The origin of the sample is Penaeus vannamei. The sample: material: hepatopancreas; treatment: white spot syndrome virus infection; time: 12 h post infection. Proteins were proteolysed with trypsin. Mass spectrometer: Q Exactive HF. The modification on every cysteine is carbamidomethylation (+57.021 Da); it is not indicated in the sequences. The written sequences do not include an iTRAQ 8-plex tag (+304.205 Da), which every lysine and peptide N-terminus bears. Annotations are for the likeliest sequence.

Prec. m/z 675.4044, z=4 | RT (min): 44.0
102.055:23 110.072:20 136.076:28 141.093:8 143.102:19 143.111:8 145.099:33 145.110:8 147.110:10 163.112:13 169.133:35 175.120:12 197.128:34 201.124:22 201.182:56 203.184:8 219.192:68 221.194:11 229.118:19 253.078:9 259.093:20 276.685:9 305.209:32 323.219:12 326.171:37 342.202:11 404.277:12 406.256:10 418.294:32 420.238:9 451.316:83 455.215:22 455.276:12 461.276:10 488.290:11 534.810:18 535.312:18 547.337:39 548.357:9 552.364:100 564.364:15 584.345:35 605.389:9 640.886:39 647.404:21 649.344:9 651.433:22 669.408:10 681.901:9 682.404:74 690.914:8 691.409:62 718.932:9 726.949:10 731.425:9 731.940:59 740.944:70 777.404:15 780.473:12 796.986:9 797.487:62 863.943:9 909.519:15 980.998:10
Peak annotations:
451.32,y1+ +K
552.36,y2+ +T
276.69,y2++
651.43,y3+ +V
780.47,y4+ +E
909.52,y5+ +E
420.24,b1+ +D
534.81,b4++ +DKT
584.35,b5++ +V
640.89,b6++ +I
691.41,b7++ +T
740.94,b8++ +V
797.49,b9++ +L
682.40,b7-H2O++
731.94,b8-H2O++
169.13,internal PV-CO
197.13,internal PV
201.12,internal TV
229.12,internal VE
259.09,internal EE
326.17,internal PVE
455.22,internal PVEE
102.06,imm. E
305.21,intact tag
535.31,b4++ isotope
First choice: DDKTVITVLPVEEVTK
How sure: 99%
Mods: only the fixed ones
Molecular formula: C100[13C]21H208N27[15N]3O37
Calculated monoisotopic mass: 2697.5932 Da
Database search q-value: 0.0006
Taxon: Penaeus vannamei
Order taken from the database: D2-T4, P10-V11